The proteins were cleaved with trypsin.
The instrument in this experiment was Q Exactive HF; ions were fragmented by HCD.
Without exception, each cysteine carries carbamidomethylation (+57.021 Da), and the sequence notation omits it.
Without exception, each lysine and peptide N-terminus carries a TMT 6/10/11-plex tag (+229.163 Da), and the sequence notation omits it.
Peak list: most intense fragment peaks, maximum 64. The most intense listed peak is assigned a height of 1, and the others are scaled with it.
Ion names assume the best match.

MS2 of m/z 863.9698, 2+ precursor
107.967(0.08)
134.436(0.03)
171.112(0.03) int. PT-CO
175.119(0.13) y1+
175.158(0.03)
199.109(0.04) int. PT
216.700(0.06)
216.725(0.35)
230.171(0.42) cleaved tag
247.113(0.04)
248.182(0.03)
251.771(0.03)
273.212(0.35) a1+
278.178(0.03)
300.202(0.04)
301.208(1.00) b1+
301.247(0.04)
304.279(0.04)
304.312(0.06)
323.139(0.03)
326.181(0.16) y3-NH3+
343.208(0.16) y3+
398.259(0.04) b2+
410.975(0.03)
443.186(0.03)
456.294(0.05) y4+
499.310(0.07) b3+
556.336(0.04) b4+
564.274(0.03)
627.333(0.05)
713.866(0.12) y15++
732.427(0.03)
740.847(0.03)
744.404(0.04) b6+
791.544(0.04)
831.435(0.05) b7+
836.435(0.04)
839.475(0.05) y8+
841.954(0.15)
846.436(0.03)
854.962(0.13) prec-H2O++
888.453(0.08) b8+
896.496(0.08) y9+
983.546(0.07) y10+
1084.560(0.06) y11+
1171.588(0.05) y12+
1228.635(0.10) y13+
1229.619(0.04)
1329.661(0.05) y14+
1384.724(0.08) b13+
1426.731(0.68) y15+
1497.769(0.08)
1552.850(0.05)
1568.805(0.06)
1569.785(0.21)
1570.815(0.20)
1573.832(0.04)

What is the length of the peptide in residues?
16 residues.

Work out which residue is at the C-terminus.
R, that is, arginine.

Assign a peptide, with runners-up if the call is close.
APTGSTSGPQGTLPAR
Estimated confidence: high, 99%

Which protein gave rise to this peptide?
Death-inducer obliterator 1 (Dido1, A0A8I5ZXE0), residues 1577 to 1592.

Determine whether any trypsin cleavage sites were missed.
Missed sites: 0.